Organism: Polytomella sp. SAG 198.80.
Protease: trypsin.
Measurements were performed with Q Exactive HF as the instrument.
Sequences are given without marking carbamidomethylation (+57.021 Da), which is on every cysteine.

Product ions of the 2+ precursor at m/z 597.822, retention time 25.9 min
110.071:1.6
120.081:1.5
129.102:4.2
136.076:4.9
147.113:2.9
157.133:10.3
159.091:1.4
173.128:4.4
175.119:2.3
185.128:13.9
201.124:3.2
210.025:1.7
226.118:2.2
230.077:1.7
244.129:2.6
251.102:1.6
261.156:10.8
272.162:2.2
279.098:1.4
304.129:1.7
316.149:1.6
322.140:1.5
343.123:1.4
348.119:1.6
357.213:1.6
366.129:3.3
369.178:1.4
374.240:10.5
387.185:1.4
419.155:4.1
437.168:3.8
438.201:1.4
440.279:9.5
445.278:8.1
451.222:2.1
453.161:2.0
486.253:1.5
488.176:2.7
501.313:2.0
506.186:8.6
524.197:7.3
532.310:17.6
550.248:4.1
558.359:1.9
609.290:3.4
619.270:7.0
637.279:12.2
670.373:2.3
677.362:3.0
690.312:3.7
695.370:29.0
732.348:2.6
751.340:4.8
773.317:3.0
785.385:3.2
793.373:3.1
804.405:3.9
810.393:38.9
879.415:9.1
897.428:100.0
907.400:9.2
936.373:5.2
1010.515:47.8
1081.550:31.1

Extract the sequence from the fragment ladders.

For the precursor at m/z 597.822 in charge state 2+, the neutral mass is 1193.629 Da.

Here is the y series, read from the C-terminus and starting from water plus a proton (19.018):
y1 147.113: +128.095 = K
y2 261.156: +114.043 = N
y3 374.240: +113.084 = L/I
y4 445.278: +71.038 = A
y5 532.310: +87.032 = S
y6 695.370: +163.060 = Y
y7 810.393: +115.023 = D
y8 897.428: +87.035 = S
y9 1010.515: +113.087 = L/I
y10 1081.550: +71.035 = A
What is left from the last y ion to MH+: 113.09 = L/I

It matches LALSDYSALNK, which is 1193.629 Da by calculation. The masses do not tell L from I, so that choice is not read from the ladders.

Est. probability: 99%
Ion assignments: 129.102 (y1-H2O) | 136.076 (imm. Y) | 147.113 (y1) | 157.133 (a2) | 173.128 (internal-LS-CO) | 185.128 (b2) | 201.124 (internal-LS) | 244.129 (y2-NH3) | 251.102 (internal-YS) | 261.156 (y2) | 272.162 (internal-ALS) | 279.098 (internal-DY) | 304.129 (internal-YSA-H2O) | 316.149 (internal-LSD) | 322.140 (internal-YSA) | 348.119 (internal-SDY-H2O) | 357.213 (y3-NH3) | 366.129 (internal-SDY) | 374.240 (y3) | 387.185 (internal-ALSD) | 437.168 (internal-DYSA) | 445.278 (y4) | 453.161 (internal-SDYS) | 532.310 (y5) | 677.362 (y6-H2O) | 695.370 (y6) | 732.348 (b7-H2O) | 793.373 (y7-NH3) | 810.393 (y7) | 879.415 (y8-H2O) | 897.428 (y8) | 1010.515 (y9) | 1081.550 (y10)